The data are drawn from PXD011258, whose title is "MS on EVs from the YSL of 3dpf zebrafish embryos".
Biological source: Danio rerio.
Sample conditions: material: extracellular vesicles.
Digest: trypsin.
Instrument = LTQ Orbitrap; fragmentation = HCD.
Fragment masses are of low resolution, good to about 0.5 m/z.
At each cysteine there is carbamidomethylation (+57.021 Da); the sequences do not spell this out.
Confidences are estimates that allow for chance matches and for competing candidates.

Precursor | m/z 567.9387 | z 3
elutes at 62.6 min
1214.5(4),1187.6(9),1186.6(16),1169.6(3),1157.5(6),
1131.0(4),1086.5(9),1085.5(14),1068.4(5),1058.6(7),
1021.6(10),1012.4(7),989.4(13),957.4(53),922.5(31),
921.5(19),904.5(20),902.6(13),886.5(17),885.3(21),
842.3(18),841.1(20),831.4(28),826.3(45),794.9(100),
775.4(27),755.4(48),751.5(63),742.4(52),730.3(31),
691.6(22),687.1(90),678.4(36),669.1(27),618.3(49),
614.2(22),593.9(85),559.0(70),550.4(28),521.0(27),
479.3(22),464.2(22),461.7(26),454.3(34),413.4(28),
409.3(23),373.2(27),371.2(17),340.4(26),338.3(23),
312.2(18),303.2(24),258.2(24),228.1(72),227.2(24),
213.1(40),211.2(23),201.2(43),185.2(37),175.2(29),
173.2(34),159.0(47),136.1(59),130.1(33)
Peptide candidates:
#1 LSEWTQMAHSVEQR 99%
Modified residues: none; Molecular formula: C72H112N22O24S; Precursor error: +0.1 ppm; Cleavages seen: 11 of 13; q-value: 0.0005; Protein's organism: Danio rerio; Neutral mass: 1700.794 Da; Order not fixed by the main ion series: S10-E12
What each peak is: {"y1": 175.2, "y2": 303.2, "y5": 618.3, "y6": 755.4, "y7": 826.3, "y8": 957.4, "y8++": 479.3, "y9": 1085.5, "y10": 1186.6, "y10++": 593.9, "y11++": 687.1, "y12++": 751.5, "y13++": 794.9, "b2": 201.2, "y9-NH3": 1068.4, "y10-NH3": 1169.6, "b3-H2O": 312.2, "a2": 173.2, "imm(W)": 159.0, "y9 isotope": 1086.5, "y10 isotope": 1187.6}